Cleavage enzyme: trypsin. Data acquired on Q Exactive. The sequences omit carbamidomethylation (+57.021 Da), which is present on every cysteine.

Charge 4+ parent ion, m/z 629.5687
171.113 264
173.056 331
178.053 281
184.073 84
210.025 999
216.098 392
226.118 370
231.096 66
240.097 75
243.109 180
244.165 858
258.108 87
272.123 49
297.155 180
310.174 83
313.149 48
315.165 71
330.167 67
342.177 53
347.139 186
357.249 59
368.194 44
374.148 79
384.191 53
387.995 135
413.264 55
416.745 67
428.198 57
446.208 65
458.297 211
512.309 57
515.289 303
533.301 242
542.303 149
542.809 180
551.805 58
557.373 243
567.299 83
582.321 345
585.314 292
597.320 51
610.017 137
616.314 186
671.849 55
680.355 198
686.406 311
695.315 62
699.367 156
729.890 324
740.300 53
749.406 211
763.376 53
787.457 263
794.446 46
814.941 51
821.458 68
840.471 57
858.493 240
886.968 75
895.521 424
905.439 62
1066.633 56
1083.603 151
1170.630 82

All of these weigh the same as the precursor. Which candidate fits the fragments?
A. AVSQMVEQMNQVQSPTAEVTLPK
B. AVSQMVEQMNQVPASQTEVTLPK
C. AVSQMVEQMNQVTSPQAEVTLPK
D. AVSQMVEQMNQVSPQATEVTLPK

D - AVSQMVEQMNQVSPQATEVTLPK. The counts of b and y ions that match are 9 for A, 9 for B, 8 for C and 11 for D.

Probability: 99%
Fragment matches: 171.113 [b2] | 244.165 [y2] | 297.155 [int PQA] | 313.149 [int SPQ] | 315.165 [int VSQ] | 330.167 [int TEV] | 342.177 [int NQV] | 347.139 [int SQM] | 357.249 [y3] | 368.194 [b4-H2O] | 374.148 [int QMN] | 446.208 [int VSQM] | 458.297 [y4] | 533.301 [y10-H2O(2+)] | 542.303 [y10(2+)] | 542.809 [y10(2+) isotope] | 616.314 [b6] | 686.406 [y6] | 787.457 [y7] | 840.471 [y8-H2O] | 858.493 [y8] | 1083.603 [y10] | 1170.630 [y11]